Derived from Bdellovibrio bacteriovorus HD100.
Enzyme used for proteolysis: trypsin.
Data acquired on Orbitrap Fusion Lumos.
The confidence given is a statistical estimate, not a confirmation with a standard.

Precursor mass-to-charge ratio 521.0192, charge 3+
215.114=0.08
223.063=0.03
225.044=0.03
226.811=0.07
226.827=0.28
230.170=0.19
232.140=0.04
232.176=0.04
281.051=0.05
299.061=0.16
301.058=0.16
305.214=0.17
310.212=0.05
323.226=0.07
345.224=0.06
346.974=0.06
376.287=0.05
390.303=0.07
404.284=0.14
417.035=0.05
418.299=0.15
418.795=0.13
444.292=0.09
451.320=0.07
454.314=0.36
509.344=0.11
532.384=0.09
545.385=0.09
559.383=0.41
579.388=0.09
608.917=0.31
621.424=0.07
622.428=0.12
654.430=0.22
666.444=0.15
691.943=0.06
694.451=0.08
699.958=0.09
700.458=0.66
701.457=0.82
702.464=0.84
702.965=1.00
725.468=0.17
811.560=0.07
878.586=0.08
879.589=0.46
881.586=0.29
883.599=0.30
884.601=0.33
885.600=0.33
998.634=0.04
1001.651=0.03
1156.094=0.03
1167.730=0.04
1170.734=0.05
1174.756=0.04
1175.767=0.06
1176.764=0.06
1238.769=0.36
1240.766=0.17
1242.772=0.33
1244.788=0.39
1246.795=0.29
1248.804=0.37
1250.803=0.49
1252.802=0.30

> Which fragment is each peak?
y2 232.14; y3 345.22; y4 444.29; y6 654.43; y7 725.47; y8^2 579.39; b1 404.28; b2^2 418.80; b3^2 454.31; b5^2 559.38; b6^2 608.92; y2-17 215.11; a1 376.29; intact tag 305.21

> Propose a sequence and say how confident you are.
[+304.2071]-VK[+304.2071]APIVIGR - 0.99